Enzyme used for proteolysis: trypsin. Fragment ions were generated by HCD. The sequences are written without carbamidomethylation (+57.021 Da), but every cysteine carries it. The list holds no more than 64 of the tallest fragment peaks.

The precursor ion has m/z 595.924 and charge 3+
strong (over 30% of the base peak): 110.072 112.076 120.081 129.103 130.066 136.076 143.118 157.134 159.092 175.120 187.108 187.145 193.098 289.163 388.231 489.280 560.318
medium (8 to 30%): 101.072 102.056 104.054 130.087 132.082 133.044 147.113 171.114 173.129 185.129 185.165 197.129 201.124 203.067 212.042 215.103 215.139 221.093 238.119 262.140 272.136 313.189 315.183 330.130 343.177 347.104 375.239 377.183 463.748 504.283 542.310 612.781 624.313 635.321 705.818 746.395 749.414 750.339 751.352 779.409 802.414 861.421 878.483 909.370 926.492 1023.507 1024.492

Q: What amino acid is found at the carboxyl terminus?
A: Arginine, symbol R.

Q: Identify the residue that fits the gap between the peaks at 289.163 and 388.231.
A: The gap amounts to 99.068; the matching residue is valine (V) at residue mass 99.068.

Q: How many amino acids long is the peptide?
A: 16 residues.

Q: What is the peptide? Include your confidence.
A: DVDSCGEYNWATVGGR
Estimated confidence: 99%
Other possibilities: none found

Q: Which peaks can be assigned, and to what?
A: 102.056 (imm. E) | 133.044 (imm. C(cam)) | 136.076 (imm. Y) | 159.092 (imm. W) | 175.120 (y1) | 187.108 (a2) | 215.103 (b2) | 272.136 (y3-NH3) | 289.163 (y3) | 330.130 (b3) | 347.104 (int. CGE) | 388.231 (y4) | 489.280 (y5) | 542.310 (y6-H2O) | 560.318 (y6) | 746.395 (y7) | 1023.507 (y9)

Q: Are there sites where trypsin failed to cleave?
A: No.

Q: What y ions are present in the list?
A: y1, y3, y4, y5, y6, y7 and y9.